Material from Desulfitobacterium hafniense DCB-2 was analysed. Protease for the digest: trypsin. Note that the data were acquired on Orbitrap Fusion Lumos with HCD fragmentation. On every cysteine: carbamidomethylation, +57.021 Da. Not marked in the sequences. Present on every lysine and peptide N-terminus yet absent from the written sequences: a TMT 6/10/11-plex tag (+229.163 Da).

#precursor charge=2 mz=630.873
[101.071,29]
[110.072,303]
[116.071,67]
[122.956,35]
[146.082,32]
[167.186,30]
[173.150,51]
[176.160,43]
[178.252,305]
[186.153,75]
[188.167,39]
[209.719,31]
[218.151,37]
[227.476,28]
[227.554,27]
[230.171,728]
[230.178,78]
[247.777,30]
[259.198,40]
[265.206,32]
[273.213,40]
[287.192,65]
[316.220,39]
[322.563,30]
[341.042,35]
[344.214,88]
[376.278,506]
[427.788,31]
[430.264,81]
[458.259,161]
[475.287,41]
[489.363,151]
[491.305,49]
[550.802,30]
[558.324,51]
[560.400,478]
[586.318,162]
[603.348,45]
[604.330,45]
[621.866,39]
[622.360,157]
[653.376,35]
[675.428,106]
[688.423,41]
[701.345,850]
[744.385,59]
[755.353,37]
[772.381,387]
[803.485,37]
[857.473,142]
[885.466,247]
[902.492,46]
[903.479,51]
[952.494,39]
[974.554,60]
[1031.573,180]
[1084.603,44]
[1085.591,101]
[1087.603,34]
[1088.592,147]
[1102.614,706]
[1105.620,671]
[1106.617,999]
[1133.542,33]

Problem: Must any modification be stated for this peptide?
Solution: No modification to report.

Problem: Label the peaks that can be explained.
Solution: 376.278 (y1 +K), 489.363 (y2 +L), 560.400 (y3 +A), 675.428 (y4 +D), 803.485 (y5 +Q), 974.554 (y7 +GN), 287.192 (b1 +G), 344.214 (b2 +G), 458.259 (b3 +N), 586.318 (b4 +Q), 701.345 (b5 +D), 772.381 (b6 +A), 885.466 (b7 +L), 755.353 (b6-NH3), 259.198 (a1), 316.220 (a2), 430.264 (a3), 558.324 (a4), 744.385 (a6), 857.473 (a7), 621.866 (prec-H2O 2+), 622.360 (prec-NH3 2+), 101.071 (Imm-Q), 230.171 (intact tag)

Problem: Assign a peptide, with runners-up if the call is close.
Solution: GGNQDALK [confident, 99%]

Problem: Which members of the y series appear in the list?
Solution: y1, y2, y3, y4, y5 and y7.